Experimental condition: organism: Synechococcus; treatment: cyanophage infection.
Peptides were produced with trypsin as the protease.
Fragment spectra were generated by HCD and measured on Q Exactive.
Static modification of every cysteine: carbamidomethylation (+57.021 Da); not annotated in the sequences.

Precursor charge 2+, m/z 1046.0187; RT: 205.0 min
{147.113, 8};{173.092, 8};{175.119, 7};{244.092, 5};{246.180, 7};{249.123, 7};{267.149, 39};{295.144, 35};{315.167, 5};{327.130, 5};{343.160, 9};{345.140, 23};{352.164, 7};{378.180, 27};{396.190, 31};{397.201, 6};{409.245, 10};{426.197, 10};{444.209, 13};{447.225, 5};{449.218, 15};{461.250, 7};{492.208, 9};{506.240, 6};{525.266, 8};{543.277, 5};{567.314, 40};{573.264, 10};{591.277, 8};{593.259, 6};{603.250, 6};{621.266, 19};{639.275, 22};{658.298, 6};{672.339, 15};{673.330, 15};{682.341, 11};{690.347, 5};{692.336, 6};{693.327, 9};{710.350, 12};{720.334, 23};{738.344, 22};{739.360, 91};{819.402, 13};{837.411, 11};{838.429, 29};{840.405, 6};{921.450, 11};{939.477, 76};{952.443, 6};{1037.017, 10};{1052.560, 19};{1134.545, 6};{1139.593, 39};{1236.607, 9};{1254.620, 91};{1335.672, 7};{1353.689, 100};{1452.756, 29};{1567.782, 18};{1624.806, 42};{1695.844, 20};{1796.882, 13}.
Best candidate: FFTAGDVVDSITVGDGTYVK (confidence 99%)
Molecular formula: C95H143N21O32
Monoisotopic mass: 2090.0208 Da
Mass error: +1.0 ppm
Matched intensity: 84%
Bond coverage: 17 of 19
Matched peaks:
{147.113, 8} [y_1];{173.092, 8} [int TA];{175.119, 7} [none];{244.092, 5} [int AGD];{246.180, 7} [y_2];{249.123, 7} [int FT];{267.149, 39} [a_2];{295.144, 35} [b_2];{315.167, 5} [none];{327.130, 5} [none];{343.160, 9} [int AGDV];{345.140, 23} [int TAGD];{352.164, 7} [none];{378.180, 27} [b_3-18];{396.190, 31} [b_3];{397.201, 6} [none];{409.245, 10} [y_3];{426.197, 10} [none];{444.209, 13} [none];{447.225, 5} [none];{449.218, 15} [b_4-18];{461.250, 7} [none];{492.208, 9} [none];{506.240, 6} [b_5-18];{525.266, 8} [none];{543.277, 5} [none];{567.314, 40} [y_5];{573.264, 10} [none];{591.277, 8} [none];{593.259, 6} [none];{603.250, 6} [none];{621.266, 19} [b_6-18];{639.275, 22} [b_6];{658.298, 6} [none];{672.339, 15} [none];{673.330, 15} [none];{682.341, 11} [y_6];{690.347, 5} [none];{692.336, 6} [none];{693.327, 9} [none];{710.350, 12} [a_7];{720.334, 23} [b_7-18];{738.344, 22} [b_7];{739.360, 91} [y_7];{819.402, 13} [b_8-18];{837.411, 11} [b_8];{838.429, 29} [y_8];{840.405, 6} [none];{921.450, 11} [none];{939.477, 76} [y_9];{952.443, 6} [b_9];{1037.017, 10} [p-18^2+];{1052.560, 19} [y_10];{1134.545, 6} [b_11-18];{1139.593, 39} [y_11];{1236.607, 9} [y_12-18];{1254.620, 91} [y_12];{1335.672, 7} [y_13-18];{1353.689, 100} [y_13];{1452.756, 29} [y_14];{1567.782, 18} [y_15];{1624.806, 42} [y_16];{1695.844, 20} [y_17];{1796.882, 13} [y_18].